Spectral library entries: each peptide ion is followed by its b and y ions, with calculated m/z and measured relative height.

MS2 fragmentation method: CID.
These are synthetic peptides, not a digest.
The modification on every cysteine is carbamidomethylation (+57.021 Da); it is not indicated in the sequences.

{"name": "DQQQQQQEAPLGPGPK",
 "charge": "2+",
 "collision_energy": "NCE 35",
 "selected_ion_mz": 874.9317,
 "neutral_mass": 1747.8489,
 "mz": [665.398,1084.465,736.435,865.478,993.536,1013.428,455.261,1121.595,1294.602,1249.654,756.327,398.240,500.210,628.269,1377.712,1351.624,368.721,372.151,817.418,884.386,625.330,689.360,568.345,1505.698],
 "i": [1.000,0.490,0.450,0.300,0.240,0.230,0.220,0.210,0.170,0.150,0.110,0.090,0.080,0.080,0.080,0.070,0.030,0.030,0.030,0.030,0.020,0.020,0.010,0.010],
 "ion": ["y7","b9","y8","y9","y10","b8","y5","y11","b11","y12","b6","y4","b4","b5","y13","b12","y8²⁺","b3","y15²⁺","b7","y12²⁺","y13²⁺","y6","b14"]}

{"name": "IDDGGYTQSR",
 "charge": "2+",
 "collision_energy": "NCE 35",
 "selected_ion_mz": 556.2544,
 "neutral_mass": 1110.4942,
 "mz": [883.390,491.257,768.363,654.321,711.342,229.118,998.417,390.210,262.151,621.251,344.145,442.199,850.358,458.188,401.167,499.712,722.299,175.119,937.390,384.685],
 "i": [1.000,0.710,0.390,0.300,0.250,0.230,0.230,0.200,0.190,0.170,0.150,0.100,0.100,0.060,0.050,0.050,0.040,0.020,0.020,0.010],
 "ion": ["y8","y4","y7","y5","y6","b2","y9","y3","y2","b6","b3","y8²⁺","b8","b5","b4","y9²⁺","b7","y1","b9","y7²⁺"]}

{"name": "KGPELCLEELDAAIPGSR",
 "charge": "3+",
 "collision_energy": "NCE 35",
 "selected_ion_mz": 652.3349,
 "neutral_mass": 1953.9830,
 "mz": [770.390,416.225,713.848,529.309,678.329,642.811,600.346,585.297,786.410,671.383,635.836,772.393,1056.503,399.713,525.303,715.851,798.418,818.916,890.943,927.460,319.172,579.293,685.334,847.427],
 "i": [1.000,0.860,0.790,0.300,0.290,0.240,0.210,0.090,0.090,0.080,0.040,0.030,0.030,0.020,0.020,0.020,0.020,0.020,0.020,0.020,0.010,0.010,0.010,0.010],
 "ion": ["b14²⁺","y4","b13²⁺","y5","b12²⁺","b11²⁺","y6","b10²⁺","y8","y7","y12²⁺","y14²⁺","b9","b7²⁺","b5","y13²⁺","b7","b15²⁺","b17²⁺","b8","y3","y11²⁺","b6","b16²⁺"]}

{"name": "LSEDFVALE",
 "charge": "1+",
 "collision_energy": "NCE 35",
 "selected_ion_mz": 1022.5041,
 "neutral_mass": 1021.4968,
 "mz": [875.451,762.367,691.330,578.318,431.250,445.193,592.261,909.420,822.388,693.345,332.182],
 "i": [1.000,0.550,0.290,0.070,0.050,0.040,0.040,0.040,0.030,0.020,0.010],
 "ion": ["b8","b7","b6","y5","y4","b4","b5","y8","y7","y6","y3"]}

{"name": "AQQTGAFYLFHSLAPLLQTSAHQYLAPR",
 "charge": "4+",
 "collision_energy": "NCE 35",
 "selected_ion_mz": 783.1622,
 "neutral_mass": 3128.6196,
 "mz": [977.515,934.829,901.146,858.460,882.139,809.438,833.457,755.083,797.939,532.295,768.386,933.515,717.388,889.999],
 "i": [1.000,0.400,0.280,0.080,0.060,0.040,0.040,0.030,0.030,0.020,0.020,0.020,0.010,0.010],
 "ion": ["y26³⁺","y25³⁺","y24³⁺","y22³⁺","y23³⁺","y21³⁺","y15²⁺","y20³⁺","y14²⁺","y14³⁺","b14²⁺","y17²⁺","y19³⁺","y16²⁺"]}

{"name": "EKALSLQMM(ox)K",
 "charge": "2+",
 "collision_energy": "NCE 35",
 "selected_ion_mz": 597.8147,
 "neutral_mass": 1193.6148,
 "mz": [753.363,937.485,866.447,533.293,425.189,553.247,666.331,329.182,442.266,258.145,294.148,1048.517],
 "i": [1.000,1.000,0.533,0.333,0.267,0.267,0.267,0.200,0.200,0.133,0.067,0.067],
 "ion": ["y6","y8","y7","y9²⁺","y3","y4","y5","b3","b4","b2","y2","b9"]}

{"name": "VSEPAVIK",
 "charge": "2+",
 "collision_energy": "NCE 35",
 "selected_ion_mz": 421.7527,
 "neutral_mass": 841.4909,
 "mz": [656.398,413.203,527.355,743.430,187.108,260.197,316.150,696.393,147.113,372.219,583.309,328.703],
 "i": [1.000,0.790,0.720,0.510,0.360,0.110,0.060,0.050,0.040,0.040,0.040,0.020],
 "ion": ["y6","b4","y5","y7","b2","y2","b3","b7","y1","y7²⁺","b6","y6²⁺"]}

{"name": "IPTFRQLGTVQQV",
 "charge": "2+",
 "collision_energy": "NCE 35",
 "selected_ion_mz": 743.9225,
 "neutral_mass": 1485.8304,
 "mz": [685.383,1113.641,856.504,687.380,1241.700,621.354,1014.573,631.341,514.796,615.361,913.525,574.320,374.203,246.145,473.272,1028.585,1175.653,1276.701,638.854,557.324,872.484,588.330,312.192,372.214,428.756,457.266,459.260,507.790],
 "i": [1.000,0.660,0.620,0.510,0.360,0.300,0.250,0.210,0.180,0.140,0.140,0.110,0.100,0.080,0.070,0.070,0.060,0.060,0.050,0.040,0.040,0.030,0.020,0.020,0.020,0.020,0.020,0.010],
 "ion": ["b12²⁺","b10","b7","y12²⁺","b11","b11²⁺","b9","y6","y9²⁺","b5","b8","y5","y3","y2","y4","y9","y10","y11","y11²⁺","b10²⁺","y8","y10²⁺","b3","b6²⁺","b7²⁺","b8²⁺","b4","b9²⁺"]}

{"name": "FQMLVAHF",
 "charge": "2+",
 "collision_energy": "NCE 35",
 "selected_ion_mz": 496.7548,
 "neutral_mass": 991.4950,
 "mz": [717.375,276.134,586.335,473.251,407.175,374.182,414.215,520.259,619.327,423.221,303.145,690.364,827.423,166.086,845.434],
 "i": [1.000,0.580,0.240,0.210,0.150,0.130,0.120,0.070,0.060,0.050,0.040,0.020,0.020,0.010,0.010],
 "ion": ["y6","b2","y5","y4","b3","y3","b7²⁺","b4","b5","y7²⁺","y2","b6","b7","y1","y7"]}

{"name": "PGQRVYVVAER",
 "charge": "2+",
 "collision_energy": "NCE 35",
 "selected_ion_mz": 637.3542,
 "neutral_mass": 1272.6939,
 "mz": [1099.589,835.467,899.510,736.399,800.441,573.336,970.547,439.241,474.267,400.724,375.199,450.259,588.828,701.373,560.317,496.288,538.310,283.140,550.298,485.777,287.171,351.190,304.162,418.237],
 "i": [1.000,0.520,0.480,0.470,0.430,0.310,0.280,0.190,0.180,0.140,0.130,0.130,0.130,0.130,0.120,0.080,0.080,0.070,0.070,0.060,0.050,0.040,0.030,0.010],
 "ion": ["b10","y7","b8","y6","b7","y5","b9","b4","y4","b7²⁺","y3","b8²⁺","y10²⁺","b6","y9²⁺","y8²⁺","b5","b3","b10²⁺","b9²⁺","y5²⁺","b6²⁺","y2","y7²⁺"]}

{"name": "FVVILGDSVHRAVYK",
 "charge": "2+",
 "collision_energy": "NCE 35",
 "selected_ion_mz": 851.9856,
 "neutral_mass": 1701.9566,
 "mz": [1131.591,959.542,647.867,697.401,1393.795,778.451,1244.675,773.442,346.213,636.383,679.383,459.297,612.348,744.429,728.917,1074.569,1067.588,572.381,622.841,831.461,310.176,480.282,1223.690,1294.727,1357.759,872.510,247.144,629.402,409.245,537.788,930.529,1456.827,566.299,1556.858],
 "i": [1.000,0.960,0.890,0.890,0.710,0.530,0.450,0.350,0.310,0.310,0.300,0.290,0.260,0.250,0.240,0.230,0.220,0.210,0.200,0.200,0.190,0.170,0.170,0.120,0.120,0.100,0.090,0.080,0.060,0.060,0.050,0.050,0.040,0.040],
 "ion": ["y10","y8","b12²⁺","b13²⁺","b13","y14²⁺","y11","y6","b3","y5","y12²⁺","b4","b11²⁺","b7","y13²⁺","y9","b10","b5","y11²⁺","b8","y2","y4","b11","b12","y12","y7","b2","b6","y3","y9²⁺","b9","y13","y10²⁺","b14"]}